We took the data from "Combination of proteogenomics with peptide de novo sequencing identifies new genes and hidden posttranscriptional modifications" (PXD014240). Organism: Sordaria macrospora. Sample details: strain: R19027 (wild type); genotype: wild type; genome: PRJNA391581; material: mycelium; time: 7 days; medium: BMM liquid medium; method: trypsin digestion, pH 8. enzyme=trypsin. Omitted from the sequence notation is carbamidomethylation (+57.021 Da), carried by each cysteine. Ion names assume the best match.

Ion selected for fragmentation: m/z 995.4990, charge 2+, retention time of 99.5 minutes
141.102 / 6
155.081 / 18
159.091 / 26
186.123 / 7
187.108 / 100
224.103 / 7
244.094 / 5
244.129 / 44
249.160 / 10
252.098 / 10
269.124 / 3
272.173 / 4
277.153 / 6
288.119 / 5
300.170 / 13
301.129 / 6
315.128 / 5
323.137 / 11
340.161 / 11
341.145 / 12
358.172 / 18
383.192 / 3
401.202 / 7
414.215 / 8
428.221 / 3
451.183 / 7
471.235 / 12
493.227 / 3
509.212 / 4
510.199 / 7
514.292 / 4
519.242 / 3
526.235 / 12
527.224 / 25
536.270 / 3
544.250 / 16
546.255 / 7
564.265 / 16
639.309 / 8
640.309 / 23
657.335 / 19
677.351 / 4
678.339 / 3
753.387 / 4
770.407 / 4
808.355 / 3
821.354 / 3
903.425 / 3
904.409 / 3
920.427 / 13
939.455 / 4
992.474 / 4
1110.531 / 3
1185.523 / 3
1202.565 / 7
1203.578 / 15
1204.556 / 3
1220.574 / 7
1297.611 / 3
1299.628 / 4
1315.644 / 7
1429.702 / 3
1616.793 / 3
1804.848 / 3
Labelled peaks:
187.108 → y(2)
244.129 → y(3)
358.172 → y(4)
544.250 → y(5)
657.335 → y(6)
277.153 → b(2)
493.227 → b(4)
564.265 → b(5)
677.351 → b(6)
920.427 → b(8)
1220.574 → b(11)
340.161 → y(4)-H2O
341.145 → y(4)-NH3
527.224 → y(5)-NH3
640.309 → y(6)-NH3
753.387 → y(7)-NH3
546.255 → b(5)-H2O
1202.565 → b(11)-H2O
1315.644 → b(12)-H2O
1429.702 → b(13)-NH3
249.160 → a(2)
536.270 → a(5)
155.081 → int GP
244.094 → int NE
269.124 → int NGP
272.173 → int LW-CO
288.119 → int TDA
300.170 → int LW
301.129 → int WN
315.128 → int NEA
401.202 → int TDAI
414.215 → int LWN
451.183 → int YTDA
471.235 → int LWNG
159.091 → imm W
Proposed peptide: LYTDAINEAQTILWNGPA
Match confidence: high
PTMs: none | Chemical formula: C90H136N22O29 | Mass error: -0.5 ppm | Protein's organism: Sordaria macrospora